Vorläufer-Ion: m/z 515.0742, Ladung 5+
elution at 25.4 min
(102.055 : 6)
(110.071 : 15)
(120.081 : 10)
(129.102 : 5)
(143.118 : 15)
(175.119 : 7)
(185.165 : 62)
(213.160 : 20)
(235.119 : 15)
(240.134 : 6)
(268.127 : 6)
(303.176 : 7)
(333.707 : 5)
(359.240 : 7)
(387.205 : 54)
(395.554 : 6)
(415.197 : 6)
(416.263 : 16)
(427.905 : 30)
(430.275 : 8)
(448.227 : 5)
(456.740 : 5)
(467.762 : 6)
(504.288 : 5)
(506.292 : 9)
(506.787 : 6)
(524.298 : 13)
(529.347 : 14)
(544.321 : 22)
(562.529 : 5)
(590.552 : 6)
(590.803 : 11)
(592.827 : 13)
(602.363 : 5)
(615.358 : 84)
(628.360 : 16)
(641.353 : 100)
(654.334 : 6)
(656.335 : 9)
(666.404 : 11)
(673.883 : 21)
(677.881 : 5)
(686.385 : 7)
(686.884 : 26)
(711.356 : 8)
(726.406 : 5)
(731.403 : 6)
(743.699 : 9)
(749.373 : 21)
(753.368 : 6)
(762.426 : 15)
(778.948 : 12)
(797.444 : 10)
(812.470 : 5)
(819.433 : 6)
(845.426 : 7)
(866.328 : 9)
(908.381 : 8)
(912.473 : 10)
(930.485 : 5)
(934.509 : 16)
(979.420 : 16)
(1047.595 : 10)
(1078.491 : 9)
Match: LVINNGHDAGEAVPHLHMHLLAGR (99%)
Chemical formula: C112H179N37O31S | Calculated mass: 2570.3288 Da | Precursor error: +2.2 ppm | Intensity explained: 49% | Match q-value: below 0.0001 | Protein: Histidine triad (HIT) protein (Amuc_0268, B2UMG2) | Residues: 84-107 | Taxon: Akkermansia muciniphila | Order not shown by the fragments: L1-V2, N5-G6, D8-E11, A12-V13, A22-G23
What each peak is:
y1	175.119
y3	303.176
y4	416.263
y5	529.347
y6	666.404
y6++	333.707
y7	797.444
y8	934.509
y8++	467.762
y9	1047.595
y9++	524.298
y10++	592.827
y10+++	395.554
y11++	641.353
y11+++	427.905
y13++	726.406
y17++	912.473
y18+++	654.334
y20+++	711.356
y21+++	749.373
b2	213.160
b16++	819.433
b8-H2O	845.426
a2	185.165
internal-PH	235.119
imm. E	102.055
imm. H	110.071

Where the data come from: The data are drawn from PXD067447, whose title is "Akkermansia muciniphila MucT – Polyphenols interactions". Sample organism: Akkermansia muciniphila ATCC BAA-835. Conditions of this sample: strain: MucT (ATCC BAA-835); material: cells; medium: basal medium; treatment: vehicle control; time: 12 h. Digestion: trypsin. Measured on Orbitrap Exploris 480 (HCD).